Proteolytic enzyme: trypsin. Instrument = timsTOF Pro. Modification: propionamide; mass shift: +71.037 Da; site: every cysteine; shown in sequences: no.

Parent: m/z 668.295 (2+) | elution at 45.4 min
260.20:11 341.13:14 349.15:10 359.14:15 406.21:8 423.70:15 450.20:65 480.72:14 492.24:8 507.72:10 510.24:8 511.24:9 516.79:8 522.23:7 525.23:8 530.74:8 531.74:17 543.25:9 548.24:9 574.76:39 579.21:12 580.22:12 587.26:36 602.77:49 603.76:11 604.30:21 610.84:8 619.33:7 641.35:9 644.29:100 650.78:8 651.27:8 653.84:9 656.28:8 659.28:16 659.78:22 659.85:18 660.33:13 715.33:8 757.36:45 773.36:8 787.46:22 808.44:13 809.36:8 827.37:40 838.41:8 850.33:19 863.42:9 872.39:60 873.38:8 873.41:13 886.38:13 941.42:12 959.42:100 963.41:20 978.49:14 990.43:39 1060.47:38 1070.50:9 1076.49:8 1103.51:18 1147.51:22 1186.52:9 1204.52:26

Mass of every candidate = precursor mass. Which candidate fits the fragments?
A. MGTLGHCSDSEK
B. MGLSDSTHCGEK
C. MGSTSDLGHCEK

C, namely MGSTSDLGHCEK.

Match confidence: 0.99
Peak assignments:
- b4-H2O, 359.14
- y3, 450.20
- y9-NH3 2+, 522.23
- y9 2+, 530.74
- b6, 579.21
- y4, 587.26
- y11 2+, 602.77
- y5, 644.29
- precursor-H2O 2+, 659.28
- precursor-H2O 2+ isotope, 659.78
- y6, 757.36
- y7, 872.39
- y8-H2O, 941.42
- y8, 959.42
- y9, 1060.47
- y10, 1147.51
- y11-H2O, 1186.52
- y11, 1204.52